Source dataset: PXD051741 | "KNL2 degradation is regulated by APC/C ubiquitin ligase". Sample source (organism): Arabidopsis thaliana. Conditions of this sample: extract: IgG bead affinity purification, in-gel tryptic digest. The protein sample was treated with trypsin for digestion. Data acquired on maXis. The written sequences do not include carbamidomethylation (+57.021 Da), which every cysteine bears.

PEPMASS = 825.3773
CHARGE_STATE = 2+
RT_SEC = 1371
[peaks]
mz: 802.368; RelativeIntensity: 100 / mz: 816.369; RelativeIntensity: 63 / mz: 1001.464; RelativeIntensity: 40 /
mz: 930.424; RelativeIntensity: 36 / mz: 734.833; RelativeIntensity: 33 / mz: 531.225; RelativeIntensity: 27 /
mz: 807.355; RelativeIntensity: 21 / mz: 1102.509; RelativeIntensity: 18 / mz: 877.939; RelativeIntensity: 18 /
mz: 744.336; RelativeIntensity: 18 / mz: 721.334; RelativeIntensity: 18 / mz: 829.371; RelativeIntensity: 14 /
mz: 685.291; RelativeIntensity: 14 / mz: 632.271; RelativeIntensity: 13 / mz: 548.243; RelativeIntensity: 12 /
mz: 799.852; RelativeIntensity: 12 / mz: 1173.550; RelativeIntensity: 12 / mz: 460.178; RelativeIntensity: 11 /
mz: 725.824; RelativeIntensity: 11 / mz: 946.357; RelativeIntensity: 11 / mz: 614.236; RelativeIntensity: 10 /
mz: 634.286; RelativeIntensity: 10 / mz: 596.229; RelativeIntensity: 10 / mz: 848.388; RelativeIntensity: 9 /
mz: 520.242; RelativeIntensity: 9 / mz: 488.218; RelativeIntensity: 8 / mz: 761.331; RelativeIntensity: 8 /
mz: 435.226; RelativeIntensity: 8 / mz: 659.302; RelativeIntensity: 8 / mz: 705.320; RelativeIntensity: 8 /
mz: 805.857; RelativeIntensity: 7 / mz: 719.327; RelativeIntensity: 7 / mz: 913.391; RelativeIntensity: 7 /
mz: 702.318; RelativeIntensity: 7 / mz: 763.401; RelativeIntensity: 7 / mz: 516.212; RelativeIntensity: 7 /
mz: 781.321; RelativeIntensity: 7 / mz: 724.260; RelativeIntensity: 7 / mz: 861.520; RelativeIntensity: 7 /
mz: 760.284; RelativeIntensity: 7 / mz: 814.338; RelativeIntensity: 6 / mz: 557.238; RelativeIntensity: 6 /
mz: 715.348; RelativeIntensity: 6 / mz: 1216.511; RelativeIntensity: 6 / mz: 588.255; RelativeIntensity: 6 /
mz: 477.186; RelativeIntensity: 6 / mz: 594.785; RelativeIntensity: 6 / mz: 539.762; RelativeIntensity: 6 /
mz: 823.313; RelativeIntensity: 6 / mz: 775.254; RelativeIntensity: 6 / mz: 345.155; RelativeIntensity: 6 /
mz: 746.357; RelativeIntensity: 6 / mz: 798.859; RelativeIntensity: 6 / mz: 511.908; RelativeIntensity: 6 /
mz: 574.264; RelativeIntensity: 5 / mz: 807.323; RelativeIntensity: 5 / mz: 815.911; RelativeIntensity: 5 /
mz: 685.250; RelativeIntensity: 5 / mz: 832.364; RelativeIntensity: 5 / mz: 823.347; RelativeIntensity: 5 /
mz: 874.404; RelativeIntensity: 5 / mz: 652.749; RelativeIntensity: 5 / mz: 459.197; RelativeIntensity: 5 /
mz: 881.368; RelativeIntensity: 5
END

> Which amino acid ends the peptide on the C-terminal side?
The residue is arginine (R).

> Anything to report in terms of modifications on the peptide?
No, there is none to report.

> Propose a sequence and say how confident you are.
QSFNATAQPANDETR 99%

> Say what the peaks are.
345.155 b(3)-18
459.197 b(4)-18
460.178 b(4)-17
520.242 y(4)
531.225 b(5)-17
548.243 b(5)
632.271 b(6)-17
634.286 y(5)
702.318 b(7)-18
705.320 y(6)
802.368 y(7)
816.369 precursor-18(2+)
848.388 b(8)
913.391 y(8)-17
930.424 y(8)
1001.464 y(9)
1102.509 y(10)
1173.550 y(11)